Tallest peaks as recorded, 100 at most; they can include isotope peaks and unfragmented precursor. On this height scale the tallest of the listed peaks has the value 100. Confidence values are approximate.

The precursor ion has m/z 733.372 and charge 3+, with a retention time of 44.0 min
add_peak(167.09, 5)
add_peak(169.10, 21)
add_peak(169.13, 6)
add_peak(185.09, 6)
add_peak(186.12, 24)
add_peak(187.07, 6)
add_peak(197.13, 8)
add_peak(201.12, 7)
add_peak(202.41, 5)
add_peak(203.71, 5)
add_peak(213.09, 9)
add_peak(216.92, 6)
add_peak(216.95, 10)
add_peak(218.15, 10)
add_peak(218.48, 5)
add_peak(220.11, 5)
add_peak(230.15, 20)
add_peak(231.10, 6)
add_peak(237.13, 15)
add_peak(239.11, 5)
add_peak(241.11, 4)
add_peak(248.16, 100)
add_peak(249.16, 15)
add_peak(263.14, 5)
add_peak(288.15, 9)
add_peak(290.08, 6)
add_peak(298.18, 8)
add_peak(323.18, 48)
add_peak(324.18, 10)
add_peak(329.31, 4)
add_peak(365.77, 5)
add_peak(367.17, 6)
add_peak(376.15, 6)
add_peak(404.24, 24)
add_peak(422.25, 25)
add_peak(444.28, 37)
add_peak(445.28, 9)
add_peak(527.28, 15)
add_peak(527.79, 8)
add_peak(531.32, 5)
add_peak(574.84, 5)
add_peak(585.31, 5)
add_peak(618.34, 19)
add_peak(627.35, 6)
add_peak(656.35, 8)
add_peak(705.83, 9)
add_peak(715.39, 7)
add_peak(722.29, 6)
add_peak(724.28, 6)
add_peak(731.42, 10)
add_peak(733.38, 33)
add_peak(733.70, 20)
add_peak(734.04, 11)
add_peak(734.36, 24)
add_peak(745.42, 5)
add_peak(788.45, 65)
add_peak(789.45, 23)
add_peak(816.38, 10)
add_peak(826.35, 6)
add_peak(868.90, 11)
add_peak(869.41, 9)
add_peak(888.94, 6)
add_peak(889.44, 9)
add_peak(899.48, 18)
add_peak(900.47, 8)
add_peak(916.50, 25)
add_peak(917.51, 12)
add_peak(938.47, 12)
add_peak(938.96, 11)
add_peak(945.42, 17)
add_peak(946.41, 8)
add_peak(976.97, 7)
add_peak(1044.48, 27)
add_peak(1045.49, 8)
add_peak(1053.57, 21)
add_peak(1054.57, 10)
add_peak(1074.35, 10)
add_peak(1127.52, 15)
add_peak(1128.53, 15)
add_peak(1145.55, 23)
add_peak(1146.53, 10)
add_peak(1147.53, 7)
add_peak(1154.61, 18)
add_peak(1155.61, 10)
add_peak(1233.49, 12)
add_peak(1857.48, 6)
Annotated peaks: 248.16 is y2 +TK, 444.28 is y4 +PV, 531.32 is y5 +S, 618.34 is y6 +S, 731.42 is y7 +L, 788.45 is y8 +G, 916.50 is y9 +Q, 1053.57 is y10 +H, 527.28 is y10(2+), 1154.61 is y11 +T, 627.35 is y12(2+) +V, 888.94 is y16(2+), 938.47 is y17(2+) +V, 323.18 is b2 +H[Carbamidomethyl]K, 422.25 is b3 +V, 585.31 is b4 +Y, 656.35 is b5 +A, 816.38 is b6 +C[Carbamidomethyl], 945.42 is b7 +E, 1044.48 is b8 +V, 1145.55 is b9 +T, 705.83 is b11(2+) +HQ, 230.15 is y2-18, 899.48 is y9-17, 404.24 is b3-18, 1127.52 is b9-18, 1128.53 is b9-17, 868.90 is b15-18(2+), 167.09 is a1, 169.13 is int PV-28, 185.09 is int SP, 197.13 is int PV, 201.12 is int VT, 239.11 is int TH, 263.14 is int VY, 298.18 is int PVT, 367.17 is int THQ, 249.16 is y2 isotope, 324.18 is b2 isotope, 445.28 is y4 isotope, 527.79 is y10(2+) isotope, 789.45 is y8 isotope, 869.41 is b15-18(2+) isotope, 889.44 is y16(2+) isotope, 917.51 is y9 isotope, 1045.49 is b8 isotope, 1054.57 is y10 isotope, 1155.61 is y11 isotope
Best candidate: H[Carbamidomethyl]KVYAC[Carbamidomethyl]EVTHQGLSSPVTK - very low, 35%; alternatively HK[Carbamidomethyl]VYAC[Carbamidomethyl]EVTHQGLSSPVTK - very low, 30%; alternatively [Carbamidomethyl]-HKVYAC[Carbamidomethyl]EVTHQGLSSPVTK - very low, 10%; alternatively something else - very low, 25%
The peaks do not settle the modification site.
Neutral mass: 2197.094 Da

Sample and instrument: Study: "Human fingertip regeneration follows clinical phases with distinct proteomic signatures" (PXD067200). The sample was taken from Homo sapiens. The sample: material: wound fluid; clinical group: fingertip amputation wound; treatment: silicone finger cap. Protein cleavage by trypsin. Acquisition instrument: Q Exactive HF.